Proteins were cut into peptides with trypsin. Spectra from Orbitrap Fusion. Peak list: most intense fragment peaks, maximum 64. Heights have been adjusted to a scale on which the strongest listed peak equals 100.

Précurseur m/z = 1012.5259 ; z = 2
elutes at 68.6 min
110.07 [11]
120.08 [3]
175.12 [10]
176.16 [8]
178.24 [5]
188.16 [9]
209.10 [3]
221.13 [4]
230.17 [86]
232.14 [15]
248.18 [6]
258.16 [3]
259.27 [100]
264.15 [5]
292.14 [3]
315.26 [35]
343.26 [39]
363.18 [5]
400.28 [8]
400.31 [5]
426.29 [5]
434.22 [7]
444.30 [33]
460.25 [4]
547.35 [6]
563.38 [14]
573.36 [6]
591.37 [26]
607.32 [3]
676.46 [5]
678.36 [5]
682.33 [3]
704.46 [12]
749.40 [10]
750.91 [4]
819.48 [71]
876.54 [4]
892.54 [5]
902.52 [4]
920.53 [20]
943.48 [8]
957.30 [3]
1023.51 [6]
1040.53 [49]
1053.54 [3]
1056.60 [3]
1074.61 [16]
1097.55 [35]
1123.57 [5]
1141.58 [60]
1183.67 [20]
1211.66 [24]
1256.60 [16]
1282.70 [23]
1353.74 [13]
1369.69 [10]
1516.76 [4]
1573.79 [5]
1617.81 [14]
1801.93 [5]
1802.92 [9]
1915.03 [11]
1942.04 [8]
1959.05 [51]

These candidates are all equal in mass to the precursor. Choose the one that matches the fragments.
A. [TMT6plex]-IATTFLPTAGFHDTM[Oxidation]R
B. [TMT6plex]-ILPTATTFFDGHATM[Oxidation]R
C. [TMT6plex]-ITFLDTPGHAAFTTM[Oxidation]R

[TMT6plex]-ITFLDTPGHAAFTTM[Oxidation]R, candidate C. How many b and y ions match? 3 for A, 2 for B and 12 for C.

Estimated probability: 99%
Identified fragments:
imm. H 110.07
imm. F 120.08
y1 175.12
cleaved tag 230.17
y2-CH4SO 258.16
PGH internal 292.14
a1 315.26
b1 343.26
PGHA internal 363.18
b2-H2O 426.29
PGHAA internal 434.22
b2 444.30
y4-CH4SO 460.25
a3 563.38
b3-H2O 573.36
b3 591.37
y5-CH4SO 607.32
a4 676.46
y6-CH4SO 678.36
b4 704.46
y7-CH4SO 749.40
b12++ 750.91
b5 819.48
a6 892.54
b6-H2O 902.52
b6 920.53
y9-CH4SO 943.48
y10-CH4SO 1040.53
b8-H2O 1056.60
b8 1074.61
y11-CH4SO 1141.58
a9 1183.67
b9 1211.66
y12-CH4SO 1256.60
b10 1282.70
b11 1353.74
y13-CH4SO 1369.69
y14-CH4SO 1516.76
y15-CH4SO 1617.81